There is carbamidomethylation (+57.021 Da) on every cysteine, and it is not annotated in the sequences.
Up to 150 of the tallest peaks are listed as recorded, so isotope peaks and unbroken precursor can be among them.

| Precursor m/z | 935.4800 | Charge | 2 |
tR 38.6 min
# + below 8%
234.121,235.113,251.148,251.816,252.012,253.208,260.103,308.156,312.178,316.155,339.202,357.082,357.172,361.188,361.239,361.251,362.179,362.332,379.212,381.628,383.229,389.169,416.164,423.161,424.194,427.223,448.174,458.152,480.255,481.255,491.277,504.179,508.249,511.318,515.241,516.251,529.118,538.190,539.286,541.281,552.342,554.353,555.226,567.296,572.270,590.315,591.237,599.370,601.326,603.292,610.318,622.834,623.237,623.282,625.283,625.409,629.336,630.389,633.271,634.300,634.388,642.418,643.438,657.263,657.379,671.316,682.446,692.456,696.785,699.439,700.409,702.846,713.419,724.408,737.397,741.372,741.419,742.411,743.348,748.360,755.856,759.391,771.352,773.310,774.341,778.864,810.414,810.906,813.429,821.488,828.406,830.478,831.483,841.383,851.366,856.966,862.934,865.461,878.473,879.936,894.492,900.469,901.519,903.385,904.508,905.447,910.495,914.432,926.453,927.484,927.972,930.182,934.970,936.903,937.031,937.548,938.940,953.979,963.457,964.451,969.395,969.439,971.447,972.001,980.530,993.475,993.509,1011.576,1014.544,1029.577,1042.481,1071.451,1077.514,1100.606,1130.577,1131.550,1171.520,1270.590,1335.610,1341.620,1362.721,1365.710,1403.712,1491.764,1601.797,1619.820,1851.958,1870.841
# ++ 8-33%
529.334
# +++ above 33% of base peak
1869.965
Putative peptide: LHQEDFAQAMGLPATLK (confidence 0.90)
Formula: C83H132N22O25S | Bond coverage: 11 of 16 | Protein: HipA-related phosphatidylinositol 3/4-kinase (CCNA_02821, A0A0H3CA27) | Location: 245-261
Matched peaks:
- 251.148: b2
- 362.179: b3-NH3
- 379.212: b3
- 480.255: a4
- 508.249: b4
- 511.318: y5-H2O
- 529.334: y5
- 623.282: b5
- 642.418: y6
- 671.316: b12²⁺
- 699.439: y7
- 810.414: y15²⁺
- 830.478: y8
- 831.483: y8 isotope
- 841.383: b7
- 901.519: y9
- 969.439: b8
- 1029.577: y10
- 1100.606: y11
- 1171.520: b10
- 1341.620: b12
- 1362.721: y13
- 1491.764: y14
- 1601.797: y15-H2O
- 1619.820: y15

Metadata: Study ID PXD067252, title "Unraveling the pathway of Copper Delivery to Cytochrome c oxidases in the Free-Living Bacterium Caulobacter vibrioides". Sample species: Caulobacter vibrioides NA1000. Sample details: strain: NA1000; material: whole cells. Protease for the digest: trypsin. Note that the instrument was timsTOF Pro.